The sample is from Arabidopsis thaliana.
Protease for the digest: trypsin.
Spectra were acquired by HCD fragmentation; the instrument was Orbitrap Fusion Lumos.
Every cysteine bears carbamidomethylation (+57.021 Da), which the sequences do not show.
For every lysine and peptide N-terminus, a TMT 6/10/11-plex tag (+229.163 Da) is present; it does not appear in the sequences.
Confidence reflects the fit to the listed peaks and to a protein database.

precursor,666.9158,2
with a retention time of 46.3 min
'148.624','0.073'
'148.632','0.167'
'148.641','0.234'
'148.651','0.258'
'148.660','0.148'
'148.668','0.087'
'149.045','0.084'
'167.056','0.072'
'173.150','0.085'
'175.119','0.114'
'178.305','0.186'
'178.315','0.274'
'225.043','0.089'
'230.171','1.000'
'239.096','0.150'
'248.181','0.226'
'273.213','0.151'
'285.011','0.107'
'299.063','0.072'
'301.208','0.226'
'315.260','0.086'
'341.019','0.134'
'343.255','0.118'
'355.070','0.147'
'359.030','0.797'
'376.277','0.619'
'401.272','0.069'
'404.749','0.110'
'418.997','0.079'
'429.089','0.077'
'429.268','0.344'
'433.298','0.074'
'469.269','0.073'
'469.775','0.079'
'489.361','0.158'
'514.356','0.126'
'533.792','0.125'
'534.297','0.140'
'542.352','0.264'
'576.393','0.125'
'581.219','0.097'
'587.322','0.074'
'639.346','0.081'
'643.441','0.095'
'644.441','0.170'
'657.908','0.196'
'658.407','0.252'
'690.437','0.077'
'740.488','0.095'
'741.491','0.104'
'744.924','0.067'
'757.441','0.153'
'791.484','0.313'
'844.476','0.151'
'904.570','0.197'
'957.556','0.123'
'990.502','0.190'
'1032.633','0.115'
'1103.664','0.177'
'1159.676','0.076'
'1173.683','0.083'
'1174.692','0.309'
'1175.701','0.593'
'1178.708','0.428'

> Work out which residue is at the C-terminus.
Lysine (K).

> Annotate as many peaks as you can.
y1 at 376.28, y2 at 489.36, y3 at 576.39, y4 at 690.44, y5 at 791.48, y6 at 904.57, y7 at 1032.63, b1 at 301.21, b2 at 429.27, b3 at 542.35, b5 at 757.44, b6 at 844.48, b7 at 957.56, a1 at 273.21, a2 at 401.27, a3 at 514.36, parent-H2O++ at 657.91, parent-NH3++ at 658.41, cleaved tag at 230.17

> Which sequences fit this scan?
AQLTNSLK
Estimated confidence: 99%

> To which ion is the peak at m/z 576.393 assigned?
m/z 576.393 represents y3, namely the last 3 residues (SLK), charge 1+.